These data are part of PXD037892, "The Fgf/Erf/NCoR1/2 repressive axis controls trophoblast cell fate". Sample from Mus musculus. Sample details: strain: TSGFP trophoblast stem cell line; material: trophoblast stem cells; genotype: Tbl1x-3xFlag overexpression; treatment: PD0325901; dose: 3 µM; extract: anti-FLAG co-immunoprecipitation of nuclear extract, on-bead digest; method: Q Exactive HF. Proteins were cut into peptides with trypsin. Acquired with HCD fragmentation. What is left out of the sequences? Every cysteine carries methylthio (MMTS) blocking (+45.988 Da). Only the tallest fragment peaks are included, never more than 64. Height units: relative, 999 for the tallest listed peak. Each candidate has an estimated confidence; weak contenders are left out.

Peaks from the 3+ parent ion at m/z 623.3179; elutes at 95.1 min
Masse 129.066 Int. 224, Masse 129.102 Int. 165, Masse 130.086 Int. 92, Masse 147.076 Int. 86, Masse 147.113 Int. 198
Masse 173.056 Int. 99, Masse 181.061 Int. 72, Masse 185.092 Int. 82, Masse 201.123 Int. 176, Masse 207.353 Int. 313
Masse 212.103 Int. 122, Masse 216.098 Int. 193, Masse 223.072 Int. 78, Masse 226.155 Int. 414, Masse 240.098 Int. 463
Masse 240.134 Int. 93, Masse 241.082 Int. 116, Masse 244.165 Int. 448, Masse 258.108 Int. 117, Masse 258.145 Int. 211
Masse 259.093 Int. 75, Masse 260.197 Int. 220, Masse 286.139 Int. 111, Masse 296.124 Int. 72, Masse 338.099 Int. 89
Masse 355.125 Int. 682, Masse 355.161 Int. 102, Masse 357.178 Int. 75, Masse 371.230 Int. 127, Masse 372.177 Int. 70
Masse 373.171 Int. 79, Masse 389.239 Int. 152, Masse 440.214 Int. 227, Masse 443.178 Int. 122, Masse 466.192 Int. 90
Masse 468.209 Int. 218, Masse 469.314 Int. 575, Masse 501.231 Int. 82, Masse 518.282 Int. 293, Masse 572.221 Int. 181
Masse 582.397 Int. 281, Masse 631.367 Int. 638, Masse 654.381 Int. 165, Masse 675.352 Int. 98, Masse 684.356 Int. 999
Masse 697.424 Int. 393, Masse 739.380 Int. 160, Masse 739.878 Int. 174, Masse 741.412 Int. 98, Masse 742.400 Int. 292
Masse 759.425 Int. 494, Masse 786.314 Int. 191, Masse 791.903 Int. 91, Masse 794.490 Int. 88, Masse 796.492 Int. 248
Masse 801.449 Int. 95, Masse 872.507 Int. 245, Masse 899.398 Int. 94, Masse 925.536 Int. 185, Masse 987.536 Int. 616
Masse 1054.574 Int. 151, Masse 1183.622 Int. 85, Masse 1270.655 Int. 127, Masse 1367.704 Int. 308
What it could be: {"N(+0.98)GLSQPSEEEVDIPKPK": 0.90}
Modified residues: deamidation on N1
Elemental formula: C80H130N20O31
Precursor mass error: +5.8 ppm
Matched intensity: 45%
Protein match: Nucleolar RNA helicase 2 (Ddx21, Q9JIK5)
Organism: Mus musculus
Observed mass: 1866.932 Da
Stretches of unproven order: N1-G2, P14-K15
Assignments:
mz,ion
684.356,y12²⁺
469.314,y4
244.165,y2
226.155,y2-H2O
697.424,y6
1367.704,y12
582.397,y5
796.492,y7
258.145,a3
147.113,y1
925.536,y8
572.221,internal PSEEE
739.878,y13-NH3²⁺
129.102,y1-H2O
739.380,y13-H2O²⁺
1054.574,y9
1270.655,y11
443.178,internal PSEE
286.139,b3
355.161,b4-H2O
173.056,b2
675.352,y12-H2O²⁺
130.086,y1-NH3
791.903,y14²⁺
1183.622,y10
501.231,b5
373.171,b4